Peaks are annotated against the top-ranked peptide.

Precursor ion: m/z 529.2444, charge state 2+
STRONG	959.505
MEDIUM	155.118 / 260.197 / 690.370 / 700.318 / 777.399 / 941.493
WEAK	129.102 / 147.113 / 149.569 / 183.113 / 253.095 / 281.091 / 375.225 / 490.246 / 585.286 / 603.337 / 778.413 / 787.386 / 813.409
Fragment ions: y1-H2O = 129.102, y1 = 147.113, b2-H3PO4 = 183.113, a2 = 253.095, y2 = 260.197, b2 = 281.091, y3 = 375.225, y4 = 490.246, b6-H3PO4 = 585.286, y5 = 603.337, y6 = 690.370, b7-H3PO4 = 700.318, y7 = 777.399, b8-H3PO4 = 813.409
Assignment: S[Phospho]LSSLDDLK [near certain]
PTMs: phosphorylation on S1
Chemical formula: C41H73N10O20P
Calculated monoisotopic mass: 1056.4740 Da
Precursor mass error: +0.2 ppm
Bond coverage: 7 of 8
Neutral mass: 1056.474 Da

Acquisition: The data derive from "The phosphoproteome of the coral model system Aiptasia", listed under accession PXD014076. Sample: Exaiptasia diaphana. Phosphoproteomics of the sea anemone Aiptasia comparing aposymbiotic (symbiont-free) and symbiotic anemones. Sample details: material: whole anemones; extract: TiO2 phosphopeptide enrichment after high pH fractionation. Digested with trypsin. Fragments with a clear isotope pattern were recalculated as singly charged ions.